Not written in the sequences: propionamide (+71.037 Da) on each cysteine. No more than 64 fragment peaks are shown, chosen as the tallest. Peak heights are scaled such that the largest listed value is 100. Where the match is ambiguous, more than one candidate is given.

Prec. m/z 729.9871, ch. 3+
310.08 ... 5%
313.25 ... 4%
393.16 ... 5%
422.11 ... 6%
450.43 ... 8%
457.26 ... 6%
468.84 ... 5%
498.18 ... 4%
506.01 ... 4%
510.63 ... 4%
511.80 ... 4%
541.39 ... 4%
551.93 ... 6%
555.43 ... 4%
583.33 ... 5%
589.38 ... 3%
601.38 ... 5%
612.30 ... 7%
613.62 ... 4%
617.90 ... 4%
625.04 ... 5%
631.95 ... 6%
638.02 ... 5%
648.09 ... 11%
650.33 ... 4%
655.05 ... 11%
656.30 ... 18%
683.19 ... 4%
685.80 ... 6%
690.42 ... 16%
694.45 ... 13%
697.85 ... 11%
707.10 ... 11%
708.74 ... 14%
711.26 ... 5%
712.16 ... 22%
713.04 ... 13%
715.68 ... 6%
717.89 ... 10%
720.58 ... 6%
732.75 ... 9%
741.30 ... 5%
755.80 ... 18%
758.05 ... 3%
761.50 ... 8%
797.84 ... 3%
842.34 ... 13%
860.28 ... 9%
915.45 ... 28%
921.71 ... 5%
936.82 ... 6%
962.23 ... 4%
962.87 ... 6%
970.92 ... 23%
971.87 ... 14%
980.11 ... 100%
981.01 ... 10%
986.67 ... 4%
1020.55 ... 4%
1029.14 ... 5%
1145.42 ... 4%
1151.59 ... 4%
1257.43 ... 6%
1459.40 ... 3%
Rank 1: TQEM(ox)DGEASNDSTINEFKR
Match confidence: high
PTMs: oxidation on M4; Intensity explained: 42%; Protein's organism: Eubacterium maltosivorans; Order not fixed by the main ion series: T1-Q2, D5-G6, E7-A8, D11-E16, F17-R19
What each peak is: y3 = 450.43, b4 = 506.01, y9++ = 555.43, y10++ = 612.30, y11++ = 656.30, y18-H2O+++ = 690.42, y13++ = 755.80, y15++ = 842.34, b8-H2O = 860.28, y16++ = 915.45, y17-H2O++ = 970.92, y17++ = 980.11

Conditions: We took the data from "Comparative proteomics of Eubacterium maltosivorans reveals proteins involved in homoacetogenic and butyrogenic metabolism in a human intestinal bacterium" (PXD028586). The sample was prepared from Eubacterium maltosivorans. Experimental condition: material: cells; time: late exponential phase. Peptides were produced with trypsin as the protease. These are CID spectra acquired on LTQ Orbitrap. Expect fragment mass errors of up to 0.5 m/z.